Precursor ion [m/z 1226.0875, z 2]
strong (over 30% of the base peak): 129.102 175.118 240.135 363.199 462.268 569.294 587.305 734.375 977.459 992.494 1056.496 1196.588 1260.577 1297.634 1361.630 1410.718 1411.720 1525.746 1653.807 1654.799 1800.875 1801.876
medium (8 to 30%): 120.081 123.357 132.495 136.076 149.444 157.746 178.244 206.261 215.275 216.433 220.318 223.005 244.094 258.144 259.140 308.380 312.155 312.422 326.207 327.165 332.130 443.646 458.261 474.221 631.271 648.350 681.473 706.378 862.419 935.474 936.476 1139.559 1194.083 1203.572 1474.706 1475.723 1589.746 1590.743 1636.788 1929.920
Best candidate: ISEKEFQDLTGFGGFM(+15.99)WVSTR
Certainty: almost certain
Chemical formula: C111H163N27O34S | Calculated mass: 2450.1576 Da | Mass error: +1.1 ppm | Bond coverage: 13 of 20 | Observed mass: 2450.160 Da
What each peak is: 175.118 is y1; 363.199 is y3; 462.268 is y4; 648.350 is y5; 1056.496 is y9; 1203.572 is y10; 1260.577 is y11; 1361.630 is y12; 1474.706 is y13; 1589.746 is y14; 458.261 is b4; 587.305 is b5; 734.375 is b6; 977.459 is b8; 259.140 is y2-NH3; 935.474 is y8-CH4SO; 992.494 is y9-CH4SO; 1139.559 is y10-CH4SO; 1196.588 is y11-CH4SO; 1297.634 is y12-CH4SO; 1410.718 is y13-CH4SO; 1525.746 is y14-CH4SO; 1653.807 is y15-CH4SO; 1800.875 is y16-CH4SO; 1929.920 is y17-CH4SO; 312.155 is b3-H2O; 569.294 is b5-H2O; 706.378 is a6; 1194.083 is parent-CH4SO++; 474.221 is int. SEKE; 120.081 is imm F; 936.476 is y8-CH4SO 13C; 1411.720 is y13-CH4SO 13C; 1590.743 is y14 13C; 1654.799 is y15-CH4SO 13C; 1801.876 is y16-CH4SO 13C

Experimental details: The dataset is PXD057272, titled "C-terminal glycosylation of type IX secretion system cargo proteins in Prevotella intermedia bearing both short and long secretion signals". Derived from Prevotella intermedia ATCC 25611 = DSM 20706. Experimental condition: strain: ATCC 25611; medium: brain-heart infusion and tryptic soy broth with hemin, vitamin K and cysteine; time: 24 h growth. The proteins had been digested by trypsin. Mass spectrometer used: Orbitrap Fusion Lumos.